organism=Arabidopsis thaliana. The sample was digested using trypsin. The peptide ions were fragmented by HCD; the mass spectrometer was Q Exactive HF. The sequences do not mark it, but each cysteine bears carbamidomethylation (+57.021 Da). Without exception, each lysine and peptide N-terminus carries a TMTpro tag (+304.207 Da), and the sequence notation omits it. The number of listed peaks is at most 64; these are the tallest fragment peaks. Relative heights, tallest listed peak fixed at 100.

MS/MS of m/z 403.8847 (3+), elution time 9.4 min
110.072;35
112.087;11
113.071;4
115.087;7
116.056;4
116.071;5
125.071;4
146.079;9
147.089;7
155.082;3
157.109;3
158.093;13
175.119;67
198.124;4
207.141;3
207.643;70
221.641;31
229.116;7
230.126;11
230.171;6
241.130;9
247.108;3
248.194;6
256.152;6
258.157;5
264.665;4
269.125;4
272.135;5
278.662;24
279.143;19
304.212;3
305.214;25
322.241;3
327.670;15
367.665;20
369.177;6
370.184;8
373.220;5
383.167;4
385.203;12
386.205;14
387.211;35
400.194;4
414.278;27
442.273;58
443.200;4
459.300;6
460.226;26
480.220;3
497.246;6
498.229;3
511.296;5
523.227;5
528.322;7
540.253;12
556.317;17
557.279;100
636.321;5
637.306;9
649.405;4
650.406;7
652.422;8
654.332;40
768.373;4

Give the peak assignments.
175.119 is y1 +R | 460.226 is y4 +GNN | 557.279 is y5 +P | 279.143 is y5(2+) | 654.332 is y6 +P | 327.670 is y6(2+) | 768.373 is y7 +N | 442.273 is b1 +H | 221.641 is b1(2+) | 556.317 is b2 +N | 278.662 is b2(2+) | 157.109 is y1-H2O | 158.093 is y1-NH3 | 272.135 is y2-NH3 | 443.200 is y4-NH3 | 540.253 is y5-NH3 | 637.306 is y6-NH3 | 414.278 is a1 | 528.322 is a2 | 155.082 is PG internal | 269.125 is PGN internal | 383.167 is PGNN internal | 480.220 is PPGNN internal | 110.072 is Imm-H | 112.087 is Imm-R-NH3 | 305.214 is cleaved tag

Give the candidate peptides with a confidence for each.
#1 HNPPGNNR 99%

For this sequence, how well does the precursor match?
-1.0 ppm, based on a calculated m/z of 403.8851.

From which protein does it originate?
Probable methyltransferase PMT14 (At4g18030, Q94EJ6), residues 5 to 12.